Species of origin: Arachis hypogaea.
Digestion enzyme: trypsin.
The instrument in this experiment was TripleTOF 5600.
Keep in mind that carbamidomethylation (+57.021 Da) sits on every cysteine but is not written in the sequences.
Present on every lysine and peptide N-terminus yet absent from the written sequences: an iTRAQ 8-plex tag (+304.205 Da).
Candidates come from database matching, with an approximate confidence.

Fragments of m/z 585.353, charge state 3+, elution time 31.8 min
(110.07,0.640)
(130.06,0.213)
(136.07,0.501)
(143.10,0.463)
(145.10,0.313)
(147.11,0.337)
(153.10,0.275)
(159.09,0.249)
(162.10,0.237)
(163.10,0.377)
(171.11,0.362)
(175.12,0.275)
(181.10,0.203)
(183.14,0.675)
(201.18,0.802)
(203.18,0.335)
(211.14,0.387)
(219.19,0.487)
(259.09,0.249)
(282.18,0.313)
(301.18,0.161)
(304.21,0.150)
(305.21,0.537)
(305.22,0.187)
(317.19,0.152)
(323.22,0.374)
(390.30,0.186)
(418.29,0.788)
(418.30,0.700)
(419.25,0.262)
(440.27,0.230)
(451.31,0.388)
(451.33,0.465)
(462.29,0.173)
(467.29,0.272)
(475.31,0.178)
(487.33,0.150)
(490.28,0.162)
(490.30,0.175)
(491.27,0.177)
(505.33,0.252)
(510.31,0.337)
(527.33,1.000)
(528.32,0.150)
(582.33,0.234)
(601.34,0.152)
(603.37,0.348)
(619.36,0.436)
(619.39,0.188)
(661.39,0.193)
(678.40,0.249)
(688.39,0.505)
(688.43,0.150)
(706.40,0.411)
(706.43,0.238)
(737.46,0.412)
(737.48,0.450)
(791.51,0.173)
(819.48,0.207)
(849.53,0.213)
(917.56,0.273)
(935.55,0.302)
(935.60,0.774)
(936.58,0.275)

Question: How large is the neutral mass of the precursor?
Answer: With 1.00728 as the proton mass, (m/z − 1.00728) × 3 = 1753.037 Da.

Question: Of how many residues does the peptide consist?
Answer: 14 residues long.

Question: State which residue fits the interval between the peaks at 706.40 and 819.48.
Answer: Gap of 113.08 observed, consistent with residue mass 113.08 for leucine or isoleucine (L/I).

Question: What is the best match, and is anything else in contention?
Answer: LSNSLPTPIPIAAR (prob. 99%)

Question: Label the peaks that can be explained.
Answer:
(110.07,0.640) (?)
(130.06,0.213) (?)
(136.07,0.501) (?)
(143.10,0.463) (?)
(145.10,0.313) (?)
(147.11,0.337) (?)
(153.10,0.275) (?)
(159.09,0.249) (?)
(162.10,0.237) (?)
(163.10,0.377) (?)
(171.11,0.362) (?)
(175.12,0.275) (y1)
(181.10,0.203) (?)
(183.14,0.675) (?)
(201.18,0.802) (?)
(203.18,0.335) (?)
(211.14,0.387) (?)
(219.19,0.487) (?)
(259.09,0.249) (?)
(282.18,0.313) (int. PIA)
(301.18,0.161) (?)
(304.21,0.150) (?)
(305.21,0.537) (cleaved tag)
(305.22,0.187) (?)
(317.19,0.152) (y3)
(323.22,0.374) (?)
(390.30,0.186) (a1)
(418.29,0.788) (?)
(418.30,0.700) (b1)
(419.25,0.262) (?)
(440.27,0.230) (?)
(451.31,0.388) (?)
(451.33,0.465) (?)
(462.29,0.173) (?)
(467.29,0.272) (?)
(475.31,0.178) (?)
(487.33,0.150) (?)
(490.28,0.162) (?)
(490.30,0.175) (?)
(491.27,0.177) (?)
(505.33,0.252) (b2)
(510.31,0.337) (y5-17)
(527.33,1.000) (y5)
(528.32,0.150) (?)
(582.33,0.234) (?)
(601.34,0.152) (?)
(603.37,0.348) (?)
(619.36,0.436) (b3)
(619.39,0.188) (?)
(661.39,0.193) (?)
(678.40,0.249) (?)
(688.39,0.505) (b4-18)
(688.43,0.150) (?)
(706.40,0.411) (b4)
(706.43,0.238) (?)
(737.46,0.412) (y7)
(737.48,0.450) (?)
(791.51,0.173) (?)
(819.48,0.207) (b5)
(849.53,0.213) (?)
(917.56,0.273) (y9-18)
(935.55,0.302) (y9)
(935.60,0.774) (?)
(936.58,0.275) (?)

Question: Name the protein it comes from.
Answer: cytokinin dehydrogenase (Ahy_A01g001621, A0A445ENX5), residues 92 to 105 (not unique: other genes encoding it, 1).